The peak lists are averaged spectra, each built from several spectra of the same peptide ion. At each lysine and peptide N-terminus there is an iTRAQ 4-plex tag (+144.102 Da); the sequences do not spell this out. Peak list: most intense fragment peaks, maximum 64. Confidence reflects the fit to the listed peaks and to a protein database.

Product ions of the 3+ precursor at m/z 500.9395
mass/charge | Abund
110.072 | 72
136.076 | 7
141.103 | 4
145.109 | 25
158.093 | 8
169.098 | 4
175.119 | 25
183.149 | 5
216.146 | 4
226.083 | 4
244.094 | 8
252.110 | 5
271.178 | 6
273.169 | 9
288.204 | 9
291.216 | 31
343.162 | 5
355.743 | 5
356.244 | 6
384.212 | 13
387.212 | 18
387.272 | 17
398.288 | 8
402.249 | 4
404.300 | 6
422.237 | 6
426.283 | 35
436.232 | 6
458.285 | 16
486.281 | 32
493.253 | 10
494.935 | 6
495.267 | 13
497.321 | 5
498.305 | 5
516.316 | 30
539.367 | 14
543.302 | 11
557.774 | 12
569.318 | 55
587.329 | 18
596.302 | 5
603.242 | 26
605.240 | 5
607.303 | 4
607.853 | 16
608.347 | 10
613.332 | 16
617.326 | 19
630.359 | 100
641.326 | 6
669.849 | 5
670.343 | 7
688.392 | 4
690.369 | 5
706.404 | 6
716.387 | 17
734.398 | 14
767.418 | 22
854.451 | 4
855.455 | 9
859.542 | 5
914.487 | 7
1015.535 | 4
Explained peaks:
y1	175.12
y2	288.20
y3	387.27
y4	516.32
y5	630.36
y6	767.42
y6++	384.21
y7	914.49
y8	1015.54
b1	273.17
b2	387.21
b3	486.28
b4	587.33
b5	734.40
b6++	436.23
b7++	493.25
b8++	557.77
b9++	607.30
y1-NH3	158.09
y2-NH3	271.18
y4-H2O	498.31
y5-NH3	613.33
b4-H2O	569.32
b5-H2O	716.39
a3	458.29
a5	706.40
p-H2O+++	494.94
p-NH3+++	495.27
internal NE-H2O	226.08
internal NE	244.09
internal HN	252.11
internal NEV	343.16
imm H	110.07
whole tag	145.11
Best candidate: QNVTFHNEVLR
Est. probability: 0.99
PTMs: only the fixed ones
Formula: C63[13C]3H105N20[15N]O19
Bond coverage: 10 of 10

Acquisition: The sample was prepared from Plasmodium falciparum. The experiment used HCD for fragmentation.